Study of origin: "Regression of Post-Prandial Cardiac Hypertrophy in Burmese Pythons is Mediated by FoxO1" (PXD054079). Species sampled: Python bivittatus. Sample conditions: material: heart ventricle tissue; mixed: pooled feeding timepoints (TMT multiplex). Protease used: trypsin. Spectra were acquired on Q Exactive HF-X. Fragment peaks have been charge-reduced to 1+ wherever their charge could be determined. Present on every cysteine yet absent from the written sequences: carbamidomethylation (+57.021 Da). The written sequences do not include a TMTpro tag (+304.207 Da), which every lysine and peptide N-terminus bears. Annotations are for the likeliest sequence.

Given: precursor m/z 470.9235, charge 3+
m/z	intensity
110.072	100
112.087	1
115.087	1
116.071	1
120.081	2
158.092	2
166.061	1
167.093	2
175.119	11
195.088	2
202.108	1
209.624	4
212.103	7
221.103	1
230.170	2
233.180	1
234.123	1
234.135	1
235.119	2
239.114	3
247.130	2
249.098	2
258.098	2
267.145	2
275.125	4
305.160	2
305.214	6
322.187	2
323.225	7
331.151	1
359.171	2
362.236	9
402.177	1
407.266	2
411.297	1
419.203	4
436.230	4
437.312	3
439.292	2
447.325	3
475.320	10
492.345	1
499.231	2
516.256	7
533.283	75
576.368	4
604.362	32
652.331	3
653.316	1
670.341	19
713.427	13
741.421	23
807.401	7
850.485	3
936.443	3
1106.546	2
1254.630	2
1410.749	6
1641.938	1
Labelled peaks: 175.119: y(1) +R; 322.187: y(2) +F; 436.230: y(3) +N; 533.283: y(4) +P; 267.145: y(4) 2+; 670.341: y(5) +H; 807.401: y(6) +H; 936.443: y(7) +E; 362.236: b(1) +G; 475.320: b(2) +I; 604.362: b(3) +E; 741.421: b(4) +H; 158.092: y(1)-NH3; 305.160: y(2)-NH3; 419.203: y(3)-NH3; 516.256: y(4)-NH3; 653.316: y(5)-NH3; 447.325: a(2); 576.368: a(3); 713.427: a(4); 1410.749: parent; 212.103: PN internal; 235.119: HP internal; 247.130: HH-CO internal; 275.125: HH internal; 359.171: PNF internal; 110.072: imm H; 112.087: imm R-NH3; 120.081: imm F; 305.214: whole tag
Top candidate: GIEHHPNFR - confident
PTMs: only the fixed ones
Share of listed intensity explained: 86%
Cleavages seen: 8 of 8
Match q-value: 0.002
Source protein: Bifunctional UDP-N-acetylglucosamine 2-epimerase/N-acetylmannosamine kinase (GNE, A0A9F5MXT7)
Position in protein: 302-310
Observed mass: 1409.749 Da
Residues whose order the peaks leave open: none